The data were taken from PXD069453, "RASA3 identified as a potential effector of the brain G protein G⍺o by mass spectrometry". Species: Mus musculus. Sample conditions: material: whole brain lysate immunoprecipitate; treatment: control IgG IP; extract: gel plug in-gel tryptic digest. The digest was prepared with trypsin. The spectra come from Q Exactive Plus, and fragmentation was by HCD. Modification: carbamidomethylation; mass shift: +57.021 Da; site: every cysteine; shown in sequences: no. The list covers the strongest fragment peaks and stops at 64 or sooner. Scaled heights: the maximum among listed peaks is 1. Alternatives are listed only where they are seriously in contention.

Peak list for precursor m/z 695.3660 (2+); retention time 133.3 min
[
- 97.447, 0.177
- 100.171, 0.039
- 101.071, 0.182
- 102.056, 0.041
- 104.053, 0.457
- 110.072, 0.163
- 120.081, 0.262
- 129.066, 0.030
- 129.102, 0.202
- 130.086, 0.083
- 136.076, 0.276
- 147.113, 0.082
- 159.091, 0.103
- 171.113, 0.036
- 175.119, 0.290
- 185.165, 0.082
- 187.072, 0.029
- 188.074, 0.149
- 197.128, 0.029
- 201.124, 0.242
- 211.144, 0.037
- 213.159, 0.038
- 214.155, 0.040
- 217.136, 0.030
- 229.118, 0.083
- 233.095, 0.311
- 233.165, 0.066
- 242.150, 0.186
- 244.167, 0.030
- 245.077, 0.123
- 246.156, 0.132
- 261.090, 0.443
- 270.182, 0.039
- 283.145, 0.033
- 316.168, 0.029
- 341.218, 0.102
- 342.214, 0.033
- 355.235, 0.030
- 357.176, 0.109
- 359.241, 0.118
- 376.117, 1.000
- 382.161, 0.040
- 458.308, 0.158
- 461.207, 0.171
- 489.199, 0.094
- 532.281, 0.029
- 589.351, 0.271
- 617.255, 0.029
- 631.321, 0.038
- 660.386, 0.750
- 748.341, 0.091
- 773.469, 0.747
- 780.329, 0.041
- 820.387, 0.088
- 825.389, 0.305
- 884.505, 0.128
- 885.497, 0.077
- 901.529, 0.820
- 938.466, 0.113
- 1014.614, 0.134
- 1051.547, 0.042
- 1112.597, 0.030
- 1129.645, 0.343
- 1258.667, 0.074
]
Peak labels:
y1 175.119
y2 246.156
y3 359.241
y4 458.308
y5 589.351
y6 660.386
y7 773.469
y8 901.529
y9 1014.614
y10 1129.645
b2 261.090
b3 376.117
b4 489.199
b5 617.255
y3-NH3 342.214
y8-NH3 884.505
a2 233.095
a4 461.207
internal-VI-CO 185.165
internal-DI-CO 201.124
internal-VI 213.159
internal-IQ-CO 214.155
internal-DI 229.118
internal-IQ 242.150
internal-ED 245.077
internal-LAM 316.168
internal-IQL 355.235
internal-DIQ 357.176
imm(Q) 101.071
imm(E) 102.056
imm(M) 104.053
Candidate peptides:
1) MEDIQLAMVIAR, probability 0.99
Modified residues: none
Elemental formula: C59H104N16O18S2
Theoretical neutral mass: 1388.7156 Da
Precursor mass error: +1.3 ppm
Bonds covered: 10 of 11
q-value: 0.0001
Protein match: DmX-like protein 2 (Dmxl2, Q8BPN8)
Neutral mass: 1388.717 Da
Residues the ladder does not order: M1-E2